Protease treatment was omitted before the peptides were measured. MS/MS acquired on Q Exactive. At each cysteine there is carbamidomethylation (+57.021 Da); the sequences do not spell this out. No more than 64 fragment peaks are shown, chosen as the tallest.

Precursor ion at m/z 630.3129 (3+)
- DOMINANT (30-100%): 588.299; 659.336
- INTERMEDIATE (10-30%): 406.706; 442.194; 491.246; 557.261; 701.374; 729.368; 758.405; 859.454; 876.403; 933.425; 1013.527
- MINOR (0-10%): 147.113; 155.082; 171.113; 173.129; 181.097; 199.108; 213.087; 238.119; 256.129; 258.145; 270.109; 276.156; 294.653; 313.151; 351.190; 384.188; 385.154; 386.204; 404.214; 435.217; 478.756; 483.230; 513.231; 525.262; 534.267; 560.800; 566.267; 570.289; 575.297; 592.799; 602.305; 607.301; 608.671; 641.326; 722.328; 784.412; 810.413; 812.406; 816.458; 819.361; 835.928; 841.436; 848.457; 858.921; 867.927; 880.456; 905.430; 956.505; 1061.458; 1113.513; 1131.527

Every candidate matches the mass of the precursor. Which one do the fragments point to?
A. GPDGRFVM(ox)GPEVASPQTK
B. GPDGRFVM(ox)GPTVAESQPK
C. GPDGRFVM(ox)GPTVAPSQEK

Candidate C, GPDGRFVM(ox)GPTVAPSQEK. How many b and y ions does each candidate match? 13 for A, 19 for B and 22 for C.

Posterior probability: 0.99
Interpreted peaks:
* 588.30 = y5
* 659.34 = y6
* 758.41 = y7
* 876.40 = b8
* 933.43 = b9
* 859.45 = y8
* 729.37 = b7
* 1013.53 = y10
* 491.25 = y4
* 701.37 = a7
* 442.19 = int PSQE
* 557.26 = b11-H2O++
* 956.51 = y9
* 294.65 = y5++
* 812.41 = b8-CH4SO
* 238.12 = int GPT-H2O
* 570.29 = y5-H2O
* 155.08 = b2
* 313.15 = int PSQ
* 483.23 = b5
* 841.44 = y8-H2O
* 171.11 = int VA
* 867.93 = y16++
* 386.20 = y3-H2O
* 641.33 = y6-H2O
* 905.43 = a9
* 256.13 = int GPT
* 404.21 = y3
* 276.16 = y2
* 270.11 = b3
* 258.15 = y2-H2O
* 181.10 = int PT-H2O
* 1113.51 = b11-H2O
* 199.11 = int PT
* 478.76 = y9++
* 1131.53 = b11
* 384.19 = int APSQ
* 566.27 = b11++
* 835.93 = y16-CH4SO++
* 213.09 = int PD
* 147.11 = y1
* 858.92 = y16-H2O++
* 810.41 = y15++